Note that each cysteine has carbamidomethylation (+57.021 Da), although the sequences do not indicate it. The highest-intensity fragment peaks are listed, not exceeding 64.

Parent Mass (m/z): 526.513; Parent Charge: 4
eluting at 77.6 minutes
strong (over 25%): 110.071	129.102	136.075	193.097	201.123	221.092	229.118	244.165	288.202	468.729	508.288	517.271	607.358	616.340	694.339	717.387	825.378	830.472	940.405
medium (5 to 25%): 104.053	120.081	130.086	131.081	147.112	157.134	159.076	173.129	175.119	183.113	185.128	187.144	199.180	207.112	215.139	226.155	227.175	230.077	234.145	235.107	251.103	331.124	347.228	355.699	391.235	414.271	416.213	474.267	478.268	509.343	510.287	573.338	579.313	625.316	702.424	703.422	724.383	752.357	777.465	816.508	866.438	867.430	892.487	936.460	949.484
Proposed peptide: KHQEALNDLSDQVDYLSK
Estimated confidence: 0.90
Other candidates: none
Formula: C90H143N25O33
Explained intensity: 18%
Bonds covered: 7 of 17
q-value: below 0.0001
Neutral mass: 2102.023 Da
Order not shown by the fragments: K1-D8, L9-Q12
What each peak is: 147.112 y1, 234.145 y2, 347.228 y3, 510.287 y4, 625.316 y5, 724.383 y6, 936.460 b8, 468.729 b8++, 129.102 y1-H2O, 130.086 y1-NH3, 110.071 immonium H, 136.075 immonium Y
Probably mixed in: IDMDSTFPK/2 at m/z 527.25, with 229.118 b2, 244.165 y2, 391.235 y3, 579.313 y5, 694.339 y6, 825.378 y7, 940.405 y8

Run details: The sample is from Dreissena rostriformis bugensis. Experimental condition: material: digestive gland. Protein cleavage by trypsin. Spectra were acquired on Q Exactive HF-X.